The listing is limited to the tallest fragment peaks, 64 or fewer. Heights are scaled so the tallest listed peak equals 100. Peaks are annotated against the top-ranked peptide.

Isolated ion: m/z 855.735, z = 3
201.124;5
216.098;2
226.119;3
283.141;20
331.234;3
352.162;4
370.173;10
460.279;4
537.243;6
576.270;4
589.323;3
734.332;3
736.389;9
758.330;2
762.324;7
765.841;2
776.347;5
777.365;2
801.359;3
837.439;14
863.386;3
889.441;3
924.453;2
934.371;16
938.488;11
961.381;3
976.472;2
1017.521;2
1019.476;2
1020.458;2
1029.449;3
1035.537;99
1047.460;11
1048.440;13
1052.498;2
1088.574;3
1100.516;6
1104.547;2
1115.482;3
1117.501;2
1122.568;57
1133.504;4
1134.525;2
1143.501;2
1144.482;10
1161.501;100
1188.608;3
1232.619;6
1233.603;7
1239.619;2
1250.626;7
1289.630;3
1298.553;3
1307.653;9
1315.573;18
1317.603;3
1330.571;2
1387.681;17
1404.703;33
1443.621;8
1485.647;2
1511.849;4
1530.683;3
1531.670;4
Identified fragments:
331.234  y(3) +AIK
460.279  y(4) +E
589.323  y(5) +E
736.389  y(6) +F
837.439  y(7) +T
938.488  y(8) +T
1035.537  y(9) +P
1122.568  y(10) +S
1250.626  y(11) +Q
1307.653  y(12) +G
1404.703  y(13) +P
1052.498  y(19)++
201.124  b(2) +IS
762.324  b(6)
934.371  b(8) +GD
1047.460  b(9) +I
1161.501  b(10) +N
1315.573  b(12) +PG
1443.621  b(13) +Q
1530.683  b(14) +S
765.841  b(14)++
1017.521  y(9)-H2O
1104.547  y(10)-H2O
1232.619  y(11)-H2O
1233.603  y(11)-NH3
1289.630  y(12)-H2O
1387.681  y(13)-NH3
1029.449  b(9)-H2O
1143.501  b(10)-H2O
1144.482  b(10)-NH3
1298.553  b(12)-NH3
734.332  a(6)
1133.504  a(10)
216.098  int QS
283.141  int PGQ
370.173  int PGQS
576.270  int PTTFE
Candidate sequences:
1. ISC[+57.0215]TYHGDINPGQSPTTFEEAIK - 99%
Elemental formula: C111H169N29O39S; Matched intensity: 85%; Bond coverage: 16 of 22; Neutral mass: 2564.183 Da; Residues whose order the peaks leave open: I1-S2, C3-T4, Y5-H6, G7-D8, A21-K23

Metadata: This sample is of Danio rerio origin. Conditions of this sample: material: regenerating mandible tissue. Digestion was done with trypsin. Spectrometer: Q Exactive HF. Note that fragments of known charge are reported as if singly charged.